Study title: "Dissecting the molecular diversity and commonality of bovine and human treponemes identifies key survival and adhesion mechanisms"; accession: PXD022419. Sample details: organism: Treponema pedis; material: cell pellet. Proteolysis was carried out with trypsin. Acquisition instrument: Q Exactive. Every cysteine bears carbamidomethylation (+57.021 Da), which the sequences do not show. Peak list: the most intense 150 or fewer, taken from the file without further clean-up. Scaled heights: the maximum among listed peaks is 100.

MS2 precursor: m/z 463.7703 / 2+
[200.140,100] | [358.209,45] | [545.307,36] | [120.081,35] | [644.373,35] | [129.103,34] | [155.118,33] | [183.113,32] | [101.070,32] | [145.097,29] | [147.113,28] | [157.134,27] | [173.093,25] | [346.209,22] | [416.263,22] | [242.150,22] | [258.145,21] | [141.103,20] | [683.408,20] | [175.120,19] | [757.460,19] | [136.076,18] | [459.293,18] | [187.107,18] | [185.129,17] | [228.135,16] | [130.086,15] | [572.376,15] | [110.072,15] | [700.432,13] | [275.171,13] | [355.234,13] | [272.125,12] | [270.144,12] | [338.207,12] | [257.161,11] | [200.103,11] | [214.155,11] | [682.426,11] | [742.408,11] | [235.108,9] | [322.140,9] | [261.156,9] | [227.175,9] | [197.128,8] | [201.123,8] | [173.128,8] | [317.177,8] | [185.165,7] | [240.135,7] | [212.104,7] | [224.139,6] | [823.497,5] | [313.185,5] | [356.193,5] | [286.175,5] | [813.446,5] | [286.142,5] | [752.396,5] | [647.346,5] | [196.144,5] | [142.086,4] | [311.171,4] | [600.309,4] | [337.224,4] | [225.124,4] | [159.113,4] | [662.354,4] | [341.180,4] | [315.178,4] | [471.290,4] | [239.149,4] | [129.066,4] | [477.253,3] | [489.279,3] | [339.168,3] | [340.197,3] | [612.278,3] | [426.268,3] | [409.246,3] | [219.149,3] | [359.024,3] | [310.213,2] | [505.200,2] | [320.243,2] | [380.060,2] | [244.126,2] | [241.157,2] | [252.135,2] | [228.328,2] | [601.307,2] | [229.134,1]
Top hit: IAGVDLPNK [85%] or IAGVDIPNK [15%]
Elemental formula: C41H71N11O13
Bonds covered: 7 of 8
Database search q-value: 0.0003
Order taken from the database: V4-D5
Annotation, assuming the first: 129.103 is y1-H2O+ | 130.086 is y1-NH3+ | 147.113 is y1+ | 157.134 is a2+ | 185.129 is b2+ | 214.155 is a3+ | 224.139 is b3-H2O+ | 242.150 is b3+ | 244.126 is y2-NH3+ | 261.156 is y2+ | 340.197 is y3-H2O+ | 341.180 is y3-NH3+ | 358.209 is y3+ | 471.290 is y4+ | 742.408 is y7+ | 813.446 is y8+
Further peaks fit a co-eluting peptide: NIQLLAQK, charge 2, m/z 464.29; its peaks: 228.135 is b2+ | 275.171 is y2+ | 346.209 is y3+ | 356.193 is b3+ | 459.293 is y4+ | 572.376 is y5+ | 700.432 is y6+